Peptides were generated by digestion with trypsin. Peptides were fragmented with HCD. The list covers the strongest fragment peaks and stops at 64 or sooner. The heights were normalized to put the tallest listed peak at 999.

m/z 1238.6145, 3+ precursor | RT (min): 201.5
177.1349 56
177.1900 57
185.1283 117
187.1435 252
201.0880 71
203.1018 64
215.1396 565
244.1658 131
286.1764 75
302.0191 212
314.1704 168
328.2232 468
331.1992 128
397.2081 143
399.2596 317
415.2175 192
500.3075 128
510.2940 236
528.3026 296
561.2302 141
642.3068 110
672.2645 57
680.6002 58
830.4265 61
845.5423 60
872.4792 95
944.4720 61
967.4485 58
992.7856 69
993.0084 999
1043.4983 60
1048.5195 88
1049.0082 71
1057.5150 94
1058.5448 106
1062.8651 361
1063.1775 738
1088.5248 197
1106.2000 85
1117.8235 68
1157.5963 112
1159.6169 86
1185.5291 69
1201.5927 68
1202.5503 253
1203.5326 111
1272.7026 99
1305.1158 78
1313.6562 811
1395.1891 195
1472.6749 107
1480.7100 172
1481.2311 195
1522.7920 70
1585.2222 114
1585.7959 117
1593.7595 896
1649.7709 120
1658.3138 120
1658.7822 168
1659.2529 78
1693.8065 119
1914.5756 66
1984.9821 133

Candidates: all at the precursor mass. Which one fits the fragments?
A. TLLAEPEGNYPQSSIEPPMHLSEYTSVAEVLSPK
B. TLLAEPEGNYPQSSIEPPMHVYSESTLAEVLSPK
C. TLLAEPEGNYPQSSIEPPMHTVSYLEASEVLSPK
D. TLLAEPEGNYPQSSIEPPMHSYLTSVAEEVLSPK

D
For the b and y ions, the match counts are 20 for A, 20 for B, 20 for C and 23 for D.

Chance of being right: 99%
Ion assignments: int. LA 185.1283, a2 187.1435, int. AE 201.0880, b2 215.1396, y2 244.1658, y3-NH3 314.1704, b3 328.2232, y3 331.1992, b4 399.2596, a5 500.3075, b5-H2O 510.2940, b5 528.3026, int. PEGNY 561.2302, int. PQSSIE 642.3068, y15++ 830.4265, y8 872.4792, y17++ 944.4720, y18++ 993.0084, y19-H2O++ 1048.5195, y19-NH3++ 1049.0082, y19++ 1057.5150, b10 1088.5248, y21++ 1157.5963, y11 1159.6169, y12 1272.7026, b12 1313.6562, y25++ 1395.1891, y27++ 1480.7100, y14 1522.7920, y29++ 1593.7595, y30-NH3++ 1649.7709, y30++ 1658.3138, y31++ 1693.8065, y18 1984.9821